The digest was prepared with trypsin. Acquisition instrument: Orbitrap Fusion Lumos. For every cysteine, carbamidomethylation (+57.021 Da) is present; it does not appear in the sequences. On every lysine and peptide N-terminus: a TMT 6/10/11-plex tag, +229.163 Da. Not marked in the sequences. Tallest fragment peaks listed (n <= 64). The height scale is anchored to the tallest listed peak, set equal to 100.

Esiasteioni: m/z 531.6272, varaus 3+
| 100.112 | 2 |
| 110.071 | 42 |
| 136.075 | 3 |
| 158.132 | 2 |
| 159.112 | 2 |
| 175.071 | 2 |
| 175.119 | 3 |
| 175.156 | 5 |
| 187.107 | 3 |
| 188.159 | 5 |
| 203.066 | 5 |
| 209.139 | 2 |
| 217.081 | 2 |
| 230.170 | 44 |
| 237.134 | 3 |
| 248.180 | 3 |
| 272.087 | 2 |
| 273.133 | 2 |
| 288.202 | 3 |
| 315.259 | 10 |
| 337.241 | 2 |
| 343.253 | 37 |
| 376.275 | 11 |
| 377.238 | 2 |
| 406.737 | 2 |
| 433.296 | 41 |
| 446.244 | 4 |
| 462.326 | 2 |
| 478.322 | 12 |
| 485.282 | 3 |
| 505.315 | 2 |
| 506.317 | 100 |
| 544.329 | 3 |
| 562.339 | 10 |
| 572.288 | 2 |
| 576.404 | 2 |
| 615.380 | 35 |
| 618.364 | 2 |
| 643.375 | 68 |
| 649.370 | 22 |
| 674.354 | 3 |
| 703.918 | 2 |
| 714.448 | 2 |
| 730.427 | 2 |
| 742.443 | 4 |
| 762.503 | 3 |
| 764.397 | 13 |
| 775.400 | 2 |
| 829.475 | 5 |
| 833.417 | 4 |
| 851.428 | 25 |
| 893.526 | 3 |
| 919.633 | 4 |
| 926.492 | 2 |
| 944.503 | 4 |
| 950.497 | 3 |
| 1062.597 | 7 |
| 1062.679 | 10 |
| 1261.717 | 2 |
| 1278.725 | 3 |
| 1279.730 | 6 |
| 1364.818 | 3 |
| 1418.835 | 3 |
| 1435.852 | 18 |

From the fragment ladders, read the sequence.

The precursor appears at m/z 531.6272 with charge 3+; its neutral mass is 1591.860 Da.

Take water plus a proton (19.018) as the start and read the y series from the C-terminus:
y1 376.275: +357.257 = K(+229.16)
y2 433.296: +57.021 = G
y3 562.339: +129.043 = E
y4 649.370: +87.031 = S
y5 764.397: +115.027 = D
y6 851.428: +87.031 = S
y7 950.497: +99.069 = V
Delta mass, final y ion to intact peptide (MH+): 642.37 = a gap, left open

The b ions, taken from the N-terminus, build up from a proton (1.007):
b1 343.253: +342.246 = L/I with the terminal +229.16
b2 506.317: +163.064 = Y
b3 643.375: +137.058 = H
b4 742.443: +99.068 = V
b5 829.475: +87.032 = S
b6 944.503: +115.028 = D

Peptide match LYHVSDSEGK; calc. mass 1591.861 Da. The ladders do not distinguish L from I.

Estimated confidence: 99%
Fragment matches:
ion	m/z
y1	376.275
y2	433.296
y3	562.339
y4	649.370
y5	764.397
y6	851.428
y7	950.497
b1	343.253
b2	506.317
b3	643.375
b4	742.443
b5	829.475
b6	944.503
y3-18	544.329
y6-18	833.417
b6-18	926.492
a1	315.259
a2	478.322
a3	615.380
a4	714.448
int. VS-28	159.112
int. SD-28	175.071
int. VS	187.107
int. SD	203.066
int. HV-28	209.139
int. SE	217.081
int. HV	237.134
H immonium	110.071
Y immonium	136.075
tag ion	230.170